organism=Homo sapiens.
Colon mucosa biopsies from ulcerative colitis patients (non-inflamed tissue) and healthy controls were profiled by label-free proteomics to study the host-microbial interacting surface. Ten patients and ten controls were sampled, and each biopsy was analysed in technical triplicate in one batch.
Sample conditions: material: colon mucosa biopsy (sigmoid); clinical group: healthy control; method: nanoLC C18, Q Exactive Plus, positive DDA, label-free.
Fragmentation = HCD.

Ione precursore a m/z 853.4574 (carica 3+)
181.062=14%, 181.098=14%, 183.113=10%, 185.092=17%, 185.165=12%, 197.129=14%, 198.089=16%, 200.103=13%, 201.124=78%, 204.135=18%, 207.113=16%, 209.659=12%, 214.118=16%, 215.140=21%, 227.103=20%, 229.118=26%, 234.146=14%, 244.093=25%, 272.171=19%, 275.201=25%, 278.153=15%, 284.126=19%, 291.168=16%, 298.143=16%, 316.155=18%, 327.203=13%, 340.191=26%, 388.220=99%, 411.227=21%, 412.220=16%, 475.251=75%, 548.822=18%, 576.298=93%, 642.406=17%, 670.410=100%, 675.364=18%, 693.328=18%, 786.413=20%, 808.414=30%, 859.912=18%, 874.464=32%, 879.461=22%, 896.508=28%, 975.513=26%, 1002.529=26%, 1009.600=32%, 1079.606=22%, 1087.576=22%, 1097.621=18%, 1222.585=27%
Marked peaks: 204.135: y2, 291.168: y3, 388.220: y4, 475.251: y5, 576.298: y6, 675.364: y7, 874.464: y9, 975.513: y10, 229.118: b2, 316.155: b3, 670.410: b6, 896.508: b8, 1009.600: b9, 548.822: b10(2+), 786.413: y8-NH3, 298.143: b3-H2O, 411.227: b4-H2O, 327.203: b6-NH3(2+), 1079.606: b10-NH3, 201.124: a2, 185.092: int(SP), 200.103: int(AQ), 227.103: int(PE), 244.093: int(QD)
Candidates: {"DLSLKIPEISIQDMTAQVTSPSGK": "confident, 99%"}
Modifications: none
Intensity explained: 64%
Protein: Filamin-A (FLNA, P21333)
Taxon: Homo sapiens
Precursor neutral mass: 2557.350 Da
Residues the ladder does not order: D1-L2, L4-I6, P7-E8, I11-M14, A16-Q17, G23-K24